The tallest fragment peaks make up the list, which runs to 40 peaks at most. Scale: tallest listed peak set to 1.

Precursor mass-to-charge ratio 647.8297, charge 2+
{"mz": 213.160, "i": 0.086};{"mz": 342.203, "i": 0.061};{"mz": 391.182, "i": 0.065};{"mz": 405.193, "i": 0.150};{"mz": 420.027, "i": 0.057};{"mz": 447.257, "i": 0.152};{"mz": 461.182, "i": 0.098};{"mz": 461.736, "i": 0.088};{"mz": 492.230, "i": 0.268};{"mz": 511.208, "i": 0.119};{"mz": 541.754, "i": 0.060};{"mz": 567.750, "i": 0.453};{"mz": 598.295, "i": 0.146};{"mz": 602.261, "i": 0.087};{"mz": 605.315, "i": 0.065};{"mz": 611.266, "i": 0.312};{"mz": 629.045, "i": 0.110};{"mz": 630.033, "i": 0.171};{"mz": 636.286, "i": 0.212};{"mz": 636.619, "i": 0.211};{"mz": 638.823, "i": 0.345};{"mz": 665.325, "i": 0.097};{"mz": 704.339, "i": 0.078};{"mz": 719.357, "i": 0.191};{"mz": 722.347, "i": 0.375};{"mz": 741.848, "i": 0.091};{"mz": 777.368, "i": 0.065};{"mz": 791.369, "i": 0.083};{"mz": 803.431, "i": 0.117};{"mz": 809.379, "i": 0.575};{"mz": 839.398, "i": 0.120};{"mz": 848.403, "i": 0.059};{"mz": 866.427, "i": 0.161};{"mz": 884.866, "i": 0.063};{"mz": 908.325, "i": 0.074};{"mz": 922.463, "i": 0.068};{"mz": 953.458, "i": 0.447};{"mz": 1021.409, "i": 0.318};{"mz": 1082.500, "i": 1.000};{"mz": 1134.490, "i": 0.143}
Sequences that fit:
* VLESFNITEDK: 0.99
Chemical formula: C57H91N13O21 | Precursor mass error: -0.3 ppm | Share of listed intensity explained: 40% | Bonds covered: 8 of 10 | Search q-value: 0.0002 | Residues whose order the peaks leave open: E9-K11
What each peak is:
{"mz": 213.160, "i": 0.086} [b2];{"mz": 342.203, "i": 0.061} [b3];{"mz": 391.182, "i": 0.065} [y3];{"mz": 405.193, "i": 0.150} [n/a];{"mz": 420.027, "i": 0.057} [n/a];{"mz": 447.257, "i": 0.152} [n/a];{"mz": 461.182, "i": 0.098} [n/a];{"mz": 461.736, "i": 0.088} [n/a];{"mz": 492.230, "i": 0.268} [y4];{"mz": 511.208, "i": 0.119} [n/a];{"mz": 541.754, "i": 0.060} [y9^2];{"mz": 567.750, "i": 0.453} [n/a];{"mz": 598.295, "i": 0.146} [y10^2];{"mz": 602.261, "i": 0.087} [n/a];{"mz": 605.315, "i": 0.065} [y5];{"mz": 611.266, "i": 0.312} [n/a];{"mz": 629.045, "i": 0.110} [n/a];{"mz": 630.033, "i": 0.171} [n/a];{"mz": 636.286, "i": 0.212} [n/a];{"mz": 636.619, "i": 0.211} [n/a];{"mz": 638.823, "i": 0.345} [prec-H2O^2];{"mz": 665.325, "i": 0.097} [n/a];{"mz": 704.339, "i": 0.078} [n/a];{"mz": 719.357, "i": 0.191} [y6];{"mz": 722.347, "i": 0.375} [n/a];{"mz": 741.848, "i": 0.091} [n/a];{"mz": 777.368, "i": 0.065} [n/a];{"mz": 791.369, "i": 0.083} [n/a];{"mz": 803.431, "i": 0.117} [b7];{"mz": 809.379, "i": 0.575} [n/a];{"mz": 839.398, "i": 0.120} [n/a];{"mz": 848.403, "i": 0.059} [n/a];{"mz": 866.427, "i": 0.161} [y7];{"mz": 884.866, "i": 0.063} [n/a];{"mz": 908.325, "i": 0.074} [n/a];{"mz": 922.463, "i": 0.068} [n/a];{"mz": 953.458, "i": 0.447} [y8];{"mz": 1021.409, "i": 0.318} [n/a];{"mz": 1082.500, "i": 1.000} [y9];{"mz": 1134.490, "i": 0.143} [n/a]

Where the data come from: The material is from Staphylococcus aureus. Sample details: strain: USA300 JE2; material: cells; medium: tryptic soy agar with 100 mM MgCl2; time: 24 h growth; extract: streptavidin enrichment of probe-labelled proteins. The protein sample was treated with trypsin for digestion. Which instrument and fragmentation? LTQ Orbitrap and CID.